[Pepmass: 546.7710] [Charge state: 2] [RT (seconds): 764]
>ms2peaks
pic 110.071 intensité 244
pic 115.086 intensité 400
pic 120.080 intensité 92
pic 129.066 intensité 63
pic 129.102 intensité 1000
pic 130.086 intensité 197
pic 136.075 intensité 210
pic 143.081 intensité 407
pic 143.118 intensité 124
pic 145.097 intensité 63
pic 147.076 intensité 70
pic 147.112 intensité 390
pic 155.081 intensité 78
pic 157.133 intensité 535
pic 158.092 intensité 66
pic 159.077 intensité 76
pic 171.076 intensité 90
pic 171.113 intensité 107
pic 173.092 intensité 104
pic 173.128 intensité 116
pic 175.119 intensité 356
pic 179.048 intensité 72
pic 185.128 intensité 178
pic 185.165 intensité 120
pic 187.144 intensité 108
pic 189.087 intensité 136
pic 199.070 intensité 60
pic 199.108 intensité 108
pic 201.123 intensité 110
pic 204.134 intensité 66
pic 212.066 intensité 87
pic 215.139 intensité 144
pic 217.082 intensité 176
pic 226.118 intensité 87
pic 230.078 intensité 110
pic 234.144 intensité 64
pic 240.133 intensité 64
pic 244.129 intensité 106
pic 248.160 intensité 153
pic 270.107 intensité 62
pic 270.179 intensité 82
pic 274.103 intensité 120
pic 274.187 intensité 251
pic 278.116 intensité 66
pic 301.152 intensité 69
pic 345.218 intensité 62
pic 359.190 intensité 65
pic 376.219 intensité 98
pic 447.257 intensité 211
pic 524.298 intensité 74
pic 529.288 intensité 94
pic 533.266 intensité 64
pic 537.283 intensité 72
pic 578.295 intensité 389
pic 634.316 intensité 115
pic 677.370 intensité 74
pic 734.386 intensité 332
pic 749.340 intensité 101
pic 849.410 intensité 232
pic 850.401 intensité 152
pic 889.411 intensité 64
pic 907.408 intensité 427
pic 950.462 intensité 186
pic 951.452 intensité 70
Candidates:
- AATDGVMAQTK, 0.99
Modifications: none; Chemical formula: C44H77N13O17S; Precursor error: -0.6 ppm; Intensity explained: 44%; Bonds covered: 9 of 10; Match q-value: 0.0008; Observed mass: 1091.527 Da; Specificity: one end was not made by the enzyme
Marked peaks:
- 115.086: a2
- 129.102: y1-H2O
- 130.086: y1-NH3
- 143.081: b2
- 147.112: y1
- 226.118: b3-H2O
- 244.129: b3
- 248.160: y2
- 274.103: internal TDG
- 301.152: internal AQT
- 359.190: y3-NH3
- 376.219: y3
- 447.257: y4
- 578.295: y5
- 677.370: y6
- 734.386: y7
- 849.410: y8
- 950.462: y9

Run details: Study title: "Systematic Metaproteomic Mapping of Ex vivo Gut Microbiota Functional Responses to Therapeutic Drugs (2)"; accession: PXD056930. Sample conditions: organism: human gut metagenome; material: feces (ex vivo cultured gut microbiota). Proteolysis: trypsin. The mass spectrometer used was Orbitrap Exploris 480, with HCD as the fragmentation method.